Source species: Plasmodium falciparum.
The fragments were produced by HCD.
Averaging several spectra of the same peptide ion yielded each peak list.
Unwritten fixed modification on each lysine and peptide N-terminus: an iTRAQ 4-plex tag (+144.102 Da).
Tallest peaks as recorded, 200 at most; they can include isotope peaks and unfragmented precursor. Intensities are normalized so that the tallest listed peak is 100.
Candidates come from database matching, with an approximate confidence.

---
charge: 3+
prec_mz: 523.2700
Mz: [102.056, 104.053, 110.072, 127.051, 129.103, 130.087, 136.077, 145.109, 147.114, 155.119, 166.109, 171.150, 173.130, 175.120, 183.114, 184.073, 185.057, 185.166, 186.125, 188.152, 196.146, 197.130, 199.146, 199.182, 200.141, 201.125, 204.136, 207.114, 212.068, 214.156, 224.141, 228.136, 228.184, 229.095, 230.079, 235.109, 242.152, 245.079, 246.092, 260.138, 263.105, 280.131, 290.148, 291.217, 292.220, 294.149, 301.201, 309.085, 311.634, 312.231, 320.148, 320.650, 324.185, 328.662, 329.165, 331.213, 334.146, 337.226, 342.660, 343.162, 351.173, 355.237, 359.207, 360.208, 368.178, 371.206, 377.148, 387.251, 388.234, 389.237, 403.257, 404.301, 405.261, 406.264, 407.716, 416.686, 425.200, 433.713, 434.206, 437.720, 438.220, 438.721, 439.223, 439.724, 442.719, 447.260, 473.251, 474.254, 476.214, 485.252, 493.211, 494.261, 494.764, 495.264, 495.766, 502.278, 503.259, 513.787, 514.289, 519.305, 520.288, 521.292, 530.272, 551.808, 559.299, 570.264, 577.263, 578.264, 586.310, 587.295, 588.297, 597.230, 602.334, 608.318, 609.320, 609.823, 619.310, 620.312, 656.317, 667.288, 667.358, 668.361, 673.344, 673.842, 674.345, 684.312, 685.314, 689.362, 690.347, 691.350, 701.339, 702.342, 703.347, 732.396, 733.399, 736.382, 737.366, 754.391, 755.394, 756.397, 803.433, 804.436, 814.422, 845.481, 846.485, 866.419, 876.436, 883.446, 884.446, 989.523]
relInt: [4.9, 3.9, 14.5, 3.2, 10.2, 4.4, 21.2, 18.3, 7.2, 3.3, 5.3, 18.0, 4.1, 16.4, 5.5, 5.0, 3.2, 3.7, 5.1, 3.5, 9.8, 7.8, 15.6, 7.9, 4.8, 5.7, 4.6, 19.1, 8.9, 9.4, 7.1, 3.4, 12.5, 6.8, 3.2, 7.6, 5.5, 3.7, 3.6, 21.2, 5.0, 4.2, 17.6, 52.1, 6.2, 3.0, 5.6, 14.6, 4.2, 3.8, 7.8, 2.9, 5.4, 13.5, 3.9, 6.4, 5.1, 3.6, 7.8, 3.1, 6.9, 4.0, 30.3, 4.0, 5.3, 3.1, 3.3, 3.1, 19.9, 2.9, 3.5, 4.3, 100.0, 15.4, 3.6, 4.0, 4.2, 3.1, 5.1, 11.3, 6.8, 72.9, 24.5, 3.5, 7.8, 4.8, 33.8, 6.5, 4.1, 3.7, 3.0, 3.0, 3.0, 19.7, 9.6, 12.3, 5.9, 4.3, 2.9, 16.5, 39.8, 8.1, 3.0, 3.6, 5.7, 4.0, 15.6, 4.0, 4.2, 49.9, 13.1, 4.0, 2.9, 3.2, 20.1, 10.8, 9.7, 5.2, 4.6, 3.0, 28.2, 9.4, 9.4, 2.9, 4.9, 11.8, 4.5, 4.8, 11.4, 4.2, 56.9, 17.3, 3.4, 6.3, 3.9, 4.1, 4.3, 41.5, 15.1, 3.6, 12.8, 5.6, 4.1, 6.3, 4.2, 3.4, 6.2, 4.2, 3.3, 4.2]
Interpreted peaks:
mz,ion
291.217,y1 +K
405.261,y2 +N
520.288,y3 +D
667.358,y4 +F
754.391,y5 +S
260.138,b1 +D
359.207,b2 +V
473.251,b3 +N
587.295,b4 +N
701.339,b5 +N
814.422,b6 +L
387.251,y2-H2O
388.234,y2-NH3
502.278,y3-H2O
503.259,y3-NH3
736.382,y5-H2O
737.366,y5-NH3
570.264,b4-NH3
684.312,b5-NH3
883.446,b7-H2O
331.213,a2
559.299,a4
673.344,a5
173.130,int LS-CO
183.114,int LS-H2O
200.141,int NL-CO
201.125,int LS
207.114,int SF-CO
228.136,int NL
229.095,int NN
230.079,int DN
235.109,int SF
263.105,int FD
377.148,int FDN
145.109,whole tag
292.220,y1 iso1
360.208,b2 iso1
389.237,y2-NH3 iso1
406.264,y2 iso1
474.254,b3 iso1
521.292,y3 iso1
588.297,b4 iso1
668.361,y4 iso1
674.345,a5 iso1
685.314,b5-NH3 iso1
702.342,b5 iso1
703.347,b5 iso2
755.394,y5 iso1
756.397,y5 iso2
884.446,b7-H2O iso1
Putative IDs: {"DVNNNLSFDNK": "confident"}
PTMs: only the fixed ones | Chemical formula: C61[13C]6H106N18[15N]2O23 | Share of listed intensity explained: 50% | Bond coverage: 10 of 10 | Stretches of unproven order: none